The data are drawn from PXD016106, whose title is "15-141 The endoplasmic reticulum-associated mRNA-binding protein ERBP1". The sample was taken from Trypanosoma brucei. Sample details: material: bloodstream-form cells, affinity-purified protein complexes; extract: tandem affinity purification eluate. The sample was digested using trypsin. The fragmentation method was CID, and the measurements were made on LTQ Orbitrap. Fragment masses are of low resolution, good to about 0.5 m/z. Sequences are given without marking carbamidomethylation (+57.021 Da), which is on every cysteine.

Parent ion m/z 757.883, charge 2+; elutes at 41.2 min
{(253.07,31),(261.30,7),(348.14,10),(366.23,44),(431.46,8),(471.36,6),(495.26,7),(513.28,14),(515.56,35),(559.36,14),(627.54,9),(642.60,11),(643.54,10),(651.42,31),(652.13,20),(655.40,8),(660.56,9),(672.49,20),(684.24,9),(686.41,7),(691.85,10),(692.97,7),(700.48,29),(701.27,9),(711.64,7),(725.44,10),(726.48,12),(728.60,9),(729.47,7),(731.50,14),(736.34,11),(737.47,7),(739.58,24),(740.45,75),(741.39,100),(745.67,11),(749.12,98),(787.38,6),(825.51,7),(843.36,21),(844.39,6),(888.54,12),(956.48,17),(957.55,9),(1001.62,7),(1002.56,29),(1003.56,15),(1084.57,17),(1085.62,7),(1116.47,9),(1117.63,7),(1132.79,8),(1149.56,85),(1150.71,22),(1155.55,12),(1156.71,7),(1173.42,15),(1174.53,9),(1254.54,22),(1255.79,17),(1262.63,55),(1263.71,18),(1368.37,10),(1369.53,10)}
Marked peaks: 261.30: y2+ +NK | 431.46: y4+ +AV | 559.36: y6+ +GA | 672.49: y7+ +L | 787.38: y8+ +D | 888.54: y9+ +T | 1002.56: y10+ +N | 1149.56: y11+ +F | 1262.63: y12+ +L | 253.07: b2+ +DH | 366.23: b3+ +L | 513.28: b4+ +F | 843.36: b7+ +NTD | 956.48: b8+ +L | 1084.57: b10+ +GA | 1155.55: b11+ +A | 1254.54: b12+ +V | 655.40: y7-NH3+ | 348.14: b3-H2O+ | 495.26: b4-H2O+ | 825.51: b7-H2O+ | 700.48: y13++ or a6+ | 749.12: p-H2O++ | 844.39: b7+ 13C | 957.55: b8+ 13C | 1003.56: y10+ 13C | 1085.62: b10+ 13C | 1150.71: y11+ 13C | 1156.71: b11+ 13C | 1263.71: y12+ 13C
Proposed sequence: DHLFNTDLGAAVNK [near certain]
Chemical formula: C66H103N19O22; Calculated mass: 1513.7525 Da; Explained intensity: 54%; Cleavages seen: 10 of 13; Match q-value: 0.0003; Observed mass: 1513.751 Da